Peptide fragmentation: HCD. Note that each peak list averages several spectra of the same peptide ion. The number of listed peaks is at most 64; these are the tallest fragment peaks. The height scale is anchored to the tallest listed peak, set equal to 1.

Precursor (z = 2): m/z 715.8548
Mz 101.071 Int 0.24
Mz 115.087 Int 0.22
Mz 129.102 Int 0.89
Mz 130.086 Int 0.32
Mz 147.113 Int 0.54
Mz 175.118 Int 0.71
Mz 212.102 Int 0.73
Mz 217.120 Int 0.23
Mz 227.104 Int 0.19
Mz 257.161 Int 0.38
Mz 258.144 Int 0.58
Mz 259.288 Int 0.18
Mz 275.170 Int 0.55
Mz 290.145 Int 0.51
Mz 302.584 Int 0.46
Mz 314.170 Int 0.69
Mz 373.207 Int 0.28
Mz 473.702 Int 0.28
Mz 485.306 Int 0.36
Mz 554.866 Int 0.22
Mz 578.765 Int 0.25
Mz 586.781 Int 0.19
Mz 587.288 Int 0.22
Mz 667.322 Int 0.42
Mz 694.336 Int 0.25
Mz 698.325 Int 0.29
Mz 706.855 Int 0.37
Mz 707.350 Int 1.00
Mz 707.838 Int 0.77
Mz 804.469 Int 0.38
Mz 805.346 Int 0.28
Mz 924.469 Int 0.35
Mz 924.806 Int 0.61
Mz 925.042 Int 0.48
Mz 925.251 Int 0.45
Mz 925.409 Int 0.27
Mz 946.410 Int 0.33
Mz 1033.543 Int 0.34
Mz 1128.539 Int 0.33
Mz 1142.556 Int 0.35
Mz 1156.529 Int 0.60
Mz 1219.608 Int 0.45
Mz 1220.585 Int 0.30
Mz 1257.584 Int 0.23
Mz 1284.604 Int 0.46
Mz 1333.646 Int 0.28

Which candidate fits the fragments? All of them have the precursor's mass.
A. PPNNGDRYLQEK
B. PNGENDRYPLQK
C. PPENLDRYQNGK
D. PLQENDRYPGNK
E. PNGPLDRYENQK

The answer is B. Matched b and y ions: 4 for A, 14 for B, 4 for C, 5 for D and 9 for E.

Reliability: almost certain
Matched peaks: imm. Q (101.071); y1-H2O (129.102); y1-NH3 (130.086); y1 (147.113); b2 (212.102); y2-H2O (257.161); y2-NH3 (258.144); y2 (275.170); b8²⁺ (473.702); y4 (485.306); b10²⁺ (578.765); y11²⁺ (667.322); parent-H2O²⁺ (706.855); parent-NH3²⁺ (707.350); y6 (804.469); b8 (946.410); y8 (1033.543); a10 (1128.539); b10 (1156.529); y10 (1219.608); b11 (1284.604); y11 (1333.646)